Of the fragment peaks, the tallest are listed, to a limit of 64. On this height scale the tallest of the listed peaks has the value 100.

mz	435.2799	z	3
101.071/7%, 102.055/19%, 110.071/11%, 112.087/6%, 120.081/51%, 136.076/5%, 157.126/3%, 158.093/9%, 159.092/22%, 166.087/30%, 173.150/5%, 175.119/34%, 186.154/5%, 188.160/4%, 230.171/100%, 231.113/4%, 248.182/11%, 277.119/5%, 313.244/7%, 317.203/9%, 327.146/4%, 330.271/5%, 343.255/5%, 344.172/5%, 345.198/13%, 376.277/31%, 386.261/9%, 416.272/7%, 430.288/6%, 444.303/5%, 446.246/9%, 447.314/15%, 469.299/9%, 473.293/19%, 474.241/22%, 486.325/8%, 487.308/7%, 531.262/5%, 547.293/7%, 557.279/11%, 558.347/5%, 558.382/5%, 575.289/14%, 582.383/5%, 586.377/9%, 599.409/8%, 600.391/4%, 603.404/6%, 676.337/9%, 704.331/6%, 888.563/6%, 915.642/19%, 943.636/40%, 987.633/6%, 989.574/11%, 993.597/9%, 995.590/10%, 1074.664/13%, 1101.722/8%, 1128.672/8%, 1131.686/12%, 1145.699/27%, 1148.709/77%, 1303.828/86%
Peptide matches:
- [TMT6plex]-SVGLK[TMT6plex]WR (prob. 99%)
Modifications: a TMT 6/10/11-plex tag on the N-terminus and a TMT 6/10/11-plex tag on K5; Calculated monoisotopic mass: 1302.8178 Da; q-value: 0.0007; Source protein: Tumor necrosis factor receptor type 1-associated DEATH domain protein (TRADD, Q15628); Protein positions: 225-231; Species: Homo sapiens; Measured neutral mass: 1302.818 Da; Residues whose order the peaks leave open: none
Interpreted peaks: 112.087 is immonium R-NH3, 158.093 is y1-NH3, 159.092 is immonium W, 175.119 is y1, 230.171 is tag ion, 317.203 is b1, 344.172 is y2-NH3, 416.272 is b2, 473.293 is b3, 558.382 is a4, 586.377 is b4, 888.563 is y5, 915.642 is a5, 943.636 is b5, 987.633 is y6, 1303.828 is precursor

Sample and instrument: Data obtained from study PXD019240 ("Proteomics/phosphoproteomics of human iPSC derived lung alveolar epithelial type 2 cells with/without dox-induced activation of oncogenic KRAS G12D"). Material from Homo sapiens was analysed. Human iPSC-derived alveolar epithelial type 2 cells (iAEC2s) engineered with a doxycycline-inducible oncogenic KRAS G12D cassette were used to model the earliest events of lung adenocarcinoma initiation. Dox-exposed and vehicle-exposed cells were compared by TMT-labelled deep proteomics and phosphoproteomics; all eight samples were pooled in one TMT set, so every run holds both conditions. Experimental condition: strain: iPSC line with NKX2-1 GFP and SFTPC tdTomato reporters; material: iPSC-derived alveolar epithelial type 2 cells; genotype: doxycycline-inducible KRAS G12D in AAVS1; extract: whole proteome; tmt mix: doxycycline vs vehicle. Proteins were cut into peptides with trypsin. The mass spectrometer was Q Exactive HF-X. Where isotope peaks gave a fragment's charge, it was converted to its singly charged m/z.